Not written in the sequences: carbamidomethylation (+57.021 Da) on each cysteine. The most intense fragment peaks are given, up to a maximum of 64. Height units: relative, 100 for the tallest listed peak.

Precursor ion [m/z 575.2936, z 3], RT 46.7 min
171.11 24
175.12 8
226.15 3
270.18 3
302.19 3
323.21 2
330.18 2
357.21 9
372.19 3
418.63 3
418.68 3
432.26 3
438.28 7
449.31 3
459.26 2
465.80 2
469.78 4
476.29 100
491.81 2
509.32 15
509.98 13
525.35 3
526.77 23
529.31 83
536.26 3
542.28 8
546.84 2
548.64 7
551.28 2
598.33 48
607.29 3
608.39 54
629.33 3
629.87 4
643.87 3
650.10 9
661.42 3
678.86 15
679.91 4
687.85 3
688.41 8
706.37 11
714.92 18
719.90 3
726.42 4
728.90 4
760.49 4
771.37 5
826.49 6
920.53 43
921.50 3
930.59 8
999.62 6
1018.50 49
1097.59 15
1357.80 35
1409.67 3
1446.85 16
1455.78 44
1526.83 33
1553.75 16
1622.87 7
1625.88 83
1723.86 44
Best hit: VAVVRT[+79.9663]PPKS[+79.9663]PGSLR (almost certain, 99%)
Molecular formula: C69H124N22O25P2; Monoisotopic mass: 1722.8583 Da
Peak identities: {"b2": 171.11, "y1": 175.12, "internal PK": 226.15, "b3": 270.18, "internal PPK": 323.21, "y4": 432.26, "b9-H3PO4++": 465.80, "b5": 525.35, "y5": 529.31, "internal VVRT[+79.9663]": 536.26, "y10-H3PO4++": 551.28, "y6-H3PO4": 598.33, "b6-H3PO4": 608.39, "y11-H3PO4++": 629.33, "y12-H3PO4++": 678.86, "b6": 706.37, "y7-H3PO4": 726.42, "y9-H3PO4": 920.53, "b9-H3PO4": 930.59, "y9": 1018.50, "b10-H3PO4": 1097.59, "y13-H3PO4": 1455.78, "y14-H3PO4": 1526.83, "y13": 1553.75, "parent": 1723.86}

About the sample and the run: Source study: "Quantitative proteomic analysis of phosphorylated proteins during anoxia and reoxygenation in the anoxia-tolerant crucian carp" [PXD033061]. Material from Carassius carassius was analysed. Sample conditions: material: brain; extract: phosphopeptides (TiO2 enrichment). Cleavage enzyme: trypsin. Run on Q Exactive.